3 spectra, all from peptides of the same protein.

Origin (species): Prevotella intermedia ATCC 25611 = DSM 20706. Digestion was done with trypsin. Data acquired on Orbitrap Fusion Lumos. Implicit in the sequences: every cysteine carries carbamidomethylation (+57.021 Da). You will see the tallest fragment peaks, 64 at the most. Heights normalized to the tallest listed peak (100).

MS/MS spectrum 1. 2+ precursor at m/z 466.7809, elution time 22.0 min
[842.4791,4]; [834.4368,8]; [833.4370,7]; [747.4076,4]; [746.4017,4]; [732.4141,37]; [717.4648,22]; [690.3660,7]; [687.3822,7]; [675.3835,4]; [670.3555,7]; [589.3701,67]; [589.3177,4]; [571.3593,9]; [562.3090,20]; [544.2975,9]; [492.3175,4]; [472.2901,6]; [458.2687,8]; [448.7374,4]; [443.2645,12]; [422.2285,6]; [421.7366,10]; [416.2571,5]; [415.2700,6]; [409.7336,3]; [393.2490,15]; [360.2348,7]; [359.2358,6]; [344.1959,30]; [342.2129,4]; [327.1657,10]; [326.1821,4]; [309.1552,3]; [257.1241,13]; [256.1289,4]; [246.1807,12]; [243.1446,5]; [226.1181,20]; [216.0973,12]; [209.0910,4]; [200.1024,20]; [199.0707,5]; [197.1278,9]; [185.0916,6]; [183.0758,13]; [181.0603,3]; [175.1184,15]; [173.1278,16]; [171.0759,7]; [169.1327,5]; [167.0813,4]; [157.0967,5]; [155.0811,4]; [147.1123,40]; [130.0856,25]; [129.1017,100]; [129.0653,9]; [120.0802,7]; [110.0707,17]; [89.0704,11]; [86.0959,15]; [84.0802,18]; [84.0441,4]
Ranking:
- TNKPVFVK (99%)
Peak identities: 84.0802 [imm(K-NH3)], 120.0802 [imm(F)], 129.1017 [y1-H2O], 130.0856 [y1-NH3], 147.1123 [y1], 199.0707 [b2-NH3], 216.0973 [b2], 246.1807 [y2], 326.1821 [b3-H2O], 327.1657 [b3-NH3], 344.1959 [b3], 359.2358 [y6++], 393.2490 [y3], 416.2571 [y7++], 443.2645 [int. PVFV], 458.2687 [prec-NH3++], 472.2901 [int. KPVF], 492.3175 [y4], 589.3701 [y5], 670.3555 [b6-NH3], 687.3822 [b6], 717.4648 [y6]

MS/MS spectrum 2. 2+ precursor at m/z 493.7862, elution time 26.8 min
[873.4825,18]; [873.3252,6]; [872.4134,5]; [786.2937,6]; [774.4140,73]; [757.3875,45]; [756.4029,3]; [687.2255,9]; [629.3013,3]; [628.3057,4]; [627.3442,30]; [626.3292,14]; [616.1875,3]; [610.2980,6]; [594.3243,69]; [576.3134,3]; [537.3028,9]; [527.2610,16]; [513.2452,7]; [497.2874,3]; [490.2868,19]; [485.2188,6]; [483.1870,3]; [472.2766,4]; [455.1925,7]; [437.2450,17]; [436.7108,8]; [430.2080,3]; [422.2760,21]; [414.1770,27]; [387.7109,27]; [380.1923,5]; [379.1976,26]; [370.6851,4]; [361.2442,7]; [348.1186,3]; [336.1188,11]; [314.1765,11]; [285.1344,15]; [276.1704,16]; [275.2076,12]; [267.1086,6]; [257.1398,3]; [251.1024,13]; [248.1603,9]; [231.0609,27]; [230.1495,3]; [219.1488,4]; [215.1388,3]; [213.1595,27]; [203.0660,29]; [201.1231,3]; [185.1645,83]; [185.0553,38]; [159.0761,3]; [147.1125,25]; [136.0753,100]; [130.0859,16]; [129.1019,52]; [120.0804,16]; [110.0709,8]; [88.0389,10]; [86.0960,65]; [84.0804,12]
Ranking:
- IVFHEITK (99%)
Peak identities: 84.0804 [imm(K-NH3)], 86.0960 [imm(L/I)], 110.0709 [imm(H)], 120.0804 [imm(F)], 129.1019 [y1-H2O], 130.0859 [y1-NH3], 147.1125 [y1], 185.1645 [a2], 213.1595 [b2], 215.1388 [int. IT], 230.1495 [y2-H2O], 248.1603 [y2], 257.1398 [int. FH-CO], 267.1086 [int. HE], 285.1344 [int. FH], 314.1765 [y5++], 361.2442 [y3], 379.1976 [y6-NH3++], 380.1923 [int. HEI], 387.7109 [y6++], 414.1770 [int. FHE], 437.2450 [y7++], 472.2766 [y4-H2O], 490.2868 [y4], 497.2874 [b4], 513.2452 [int. VFHE], 527.2610 [int. FHEI], 626.3292 [b5], 627.3442 [y5], 756.4029 [y6-H2O], 757.3875 [y6-NH3], 774.4140 [y6], 873.4825 [y7]

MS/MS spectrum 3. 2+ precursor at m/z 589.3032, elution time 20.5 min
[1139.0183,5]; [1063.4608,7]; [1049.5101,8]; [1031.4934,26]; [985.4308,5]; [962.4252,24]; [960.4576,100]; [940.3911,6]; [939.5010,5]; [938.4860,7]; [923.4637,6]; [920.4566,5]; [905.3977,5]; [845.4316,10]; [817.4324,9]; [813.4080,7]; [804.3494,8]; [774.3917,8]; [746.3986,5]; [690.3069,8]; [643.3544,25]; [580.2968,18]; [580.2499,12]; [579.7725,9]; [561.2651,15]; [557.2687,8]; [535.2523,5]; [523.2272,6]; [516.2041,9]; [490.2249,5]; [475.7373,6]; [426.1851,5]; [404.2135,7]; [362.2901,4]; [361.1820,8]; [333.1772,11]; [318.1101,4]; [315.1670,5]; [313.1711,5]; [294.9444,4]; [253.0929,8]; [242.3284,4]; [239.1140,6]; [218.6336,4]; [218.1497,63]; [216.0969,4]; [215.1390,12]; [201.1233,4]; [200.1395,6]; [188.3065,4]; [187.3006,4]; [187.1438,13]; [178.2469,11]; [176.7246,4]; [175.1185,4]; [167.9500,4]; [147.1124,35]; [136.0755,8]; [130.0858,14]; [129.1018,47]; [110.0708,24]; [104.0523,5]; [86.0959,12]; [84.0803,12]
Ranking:
- RTVASQMADAK (99%)
Peak identities: 84.0803 [imm(K-NH3)], 104.0523 [imm(M)], 129.1018 [y1-H2O], 130.0858 [y1-NH3], 147.1124 [y1], 200.1395 [y2-H2O], 201.1233 [y2-NH3], 216.0969 [int. SQ], 218.1497 [y2], 313.1711 [b6-H2O++], 315.1670 [y3-H2O], 318.1101 [int. MAD], 333.1772 [y3], 404.2135 [y4], 535.2523 [y5], 580.2968 [prec-H2O++], 643.3544 [b6], 746.3986 [a7], 774.3917 [b7], 804.3494 [y8-NH3], 817.4324 [a8], 845.4316 [b8], 920.4566 [y9], 960.4576 [b9], 1031.4934 [b10]

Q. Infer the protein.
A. DNA topoisomerase 1 (topA, A0A2D3L6X6).

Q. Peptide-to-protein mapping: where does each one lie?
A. IVFHEITK (126-133), RTVASQMADAK (380-390), TNKPVFVK (625-632).

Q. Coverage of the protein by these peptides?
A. 3% (27 of 800 residues).